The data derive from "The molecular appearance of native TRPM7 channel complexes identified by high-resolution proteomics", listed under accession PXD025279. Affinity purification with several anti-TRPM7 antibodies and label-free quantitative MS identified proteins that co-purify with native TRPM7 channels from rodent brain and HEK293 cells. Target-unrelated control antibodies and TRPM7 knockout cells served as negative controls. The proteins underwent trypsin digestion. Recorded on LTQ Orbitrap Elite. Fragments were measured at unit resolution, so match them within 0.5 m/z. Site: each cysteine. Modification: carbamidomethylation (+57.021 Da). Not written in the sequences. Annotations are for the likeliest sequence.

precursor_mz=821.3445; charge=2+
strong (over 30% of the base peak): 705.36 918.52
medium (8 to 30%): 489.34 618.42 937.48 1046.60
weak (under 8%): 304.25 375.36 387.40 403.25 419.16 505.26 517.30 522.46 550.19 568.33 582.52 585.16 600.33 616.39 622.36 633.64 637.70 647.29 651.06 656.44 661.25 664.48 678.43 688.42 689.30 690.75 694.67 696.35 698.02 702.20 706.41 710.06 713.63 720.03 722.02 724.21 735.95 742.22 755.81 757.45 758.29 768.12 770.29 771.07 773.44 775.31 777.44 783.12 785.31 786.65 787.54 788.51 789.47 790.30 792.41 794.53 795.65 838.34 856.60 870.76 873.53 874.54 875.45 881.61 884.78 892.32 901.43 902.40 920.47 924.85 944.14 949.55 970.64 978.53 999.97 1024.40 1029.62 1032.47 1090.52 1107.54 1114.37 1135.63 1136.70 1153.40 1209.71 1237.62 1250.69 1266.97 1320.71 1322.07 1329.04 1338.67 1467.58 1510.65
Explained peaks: y3 375.36, y4 489.34, a5 568.33, y5-H2O 600.33, y5 618.42, y6-NH3 688.42, a6 696.35, y6 705.36, b7 838.34, y8 918.52, b8-NH3 920.47, b8 937.48, y9-NH3 1029.62, y9 1046.60, b10-H2O 1135.63, b10-H2O iso1 1136.70, y10 1209.71, b13 1467.58, y13 1510.65
Top hit: MGDT[+27.9949]YQNVSENAER
Conf.: 80%
Not ruled out: none
Measured neutral mass: 1640.674 Da